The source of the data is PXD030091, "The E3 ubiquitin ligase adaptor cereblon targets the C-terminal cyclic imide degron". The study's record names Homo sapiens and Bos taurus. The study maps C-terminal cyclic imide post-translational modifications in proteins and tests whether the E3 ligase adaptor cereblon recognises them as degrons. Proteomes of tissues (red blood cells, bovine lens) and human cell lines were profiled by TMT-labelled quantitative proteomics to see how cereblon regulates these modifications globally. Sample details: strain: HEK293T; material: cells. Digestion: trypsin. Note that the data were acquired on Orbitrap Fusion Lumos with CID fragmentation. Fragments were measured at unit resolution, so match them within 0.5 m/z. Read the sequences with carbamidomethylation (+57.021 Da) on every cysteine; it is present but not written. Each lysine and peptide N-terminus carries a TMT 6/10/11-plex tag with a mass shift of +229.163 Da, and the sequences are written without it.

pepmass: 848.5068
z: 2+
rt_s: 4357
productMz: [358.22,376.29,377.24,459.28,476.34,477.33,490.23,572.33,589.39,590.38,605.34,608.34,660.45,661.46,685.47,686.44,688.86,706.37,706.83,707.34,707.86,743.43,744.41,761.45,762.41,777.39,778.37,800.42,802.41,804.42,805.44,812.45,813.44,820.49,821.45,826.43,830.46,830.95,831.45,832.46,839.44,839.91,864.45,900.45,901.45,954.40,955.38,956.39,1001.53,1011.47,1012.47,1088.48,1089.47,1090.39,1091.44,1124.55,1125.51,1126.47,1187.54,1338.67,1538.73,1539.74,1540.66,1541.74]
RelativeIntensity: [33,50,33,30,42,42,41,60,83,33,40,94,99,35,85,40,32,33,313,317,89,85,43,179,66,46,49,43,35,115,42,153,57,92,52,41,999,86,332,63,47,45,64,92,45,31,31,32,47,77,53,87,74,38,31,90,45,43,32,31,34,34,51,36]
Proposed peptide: QTLLFSATQTK
Conf.: 99%
Alternatives: none in contention
Modified residues: only the fixed ones; Chemical formula: C71[13C]8H132N16[15N]2O22; Calculated monoisotopic mass: 1694.9973 Da; Matched intensity: 18%; Backbone bonds with an ion: 9 of 10; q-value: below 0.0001; Residues the ladder does not order: T2-L3
Explained peaks: 376.29 = y(1); 477.33 = y(2); 572.33 = b(3); 605.34 = y(3); 685.47 = b(4); 686.44 = b(4) isotope; 706.37 = y(4); 777.39 = y(5); 804.42 = a(5); 832.46 = b(5); 839.44 = precursor-H2O++; 864.45 = y(6); 1011.47 = y(7); 1012.47 = y(7) isotope; 1124.55 = y(8); 1125.51 = y(8) isotope; 1338.67 = y(10)